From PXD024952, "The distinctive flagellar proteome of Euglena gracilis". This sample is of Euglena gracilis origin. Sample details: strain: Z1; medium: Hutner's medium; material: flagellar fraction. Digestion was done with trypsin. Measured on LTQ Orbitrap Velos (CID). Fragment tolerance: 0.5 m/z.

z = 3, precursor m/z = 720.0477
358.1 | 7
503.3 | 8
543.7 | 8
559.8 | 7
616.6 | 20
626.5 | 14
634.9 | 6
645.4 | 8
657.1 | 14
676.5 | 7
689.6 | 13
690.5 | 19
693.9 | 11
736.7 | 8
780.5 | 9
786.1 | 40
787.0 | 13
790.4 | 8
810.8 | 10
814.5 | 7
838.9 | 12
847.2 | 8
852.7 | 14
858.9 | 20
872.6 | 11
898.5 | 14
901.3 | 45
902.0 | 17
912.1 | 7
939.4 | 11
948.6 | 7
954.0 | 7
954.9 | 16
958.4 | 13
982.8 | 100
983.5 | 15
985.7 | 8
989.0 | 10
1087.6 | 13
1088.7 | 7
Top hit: GHYTEGAELID[+57.0215]SVLDVVRK - unlikely
Measured neutral mass: 2157.121 Da
Explained peaks: 358.1 b_3, 616.6 y_5, 645.4 b_6, 657.1 b_12-H2O++ or y_11++, 786.1 y_14++, 898.5 y_8-NH3, 901.3 y_16++, 958.4 b_9, 982.8 y_17++, 1087.6 y_9, 1088.7 y_9 13C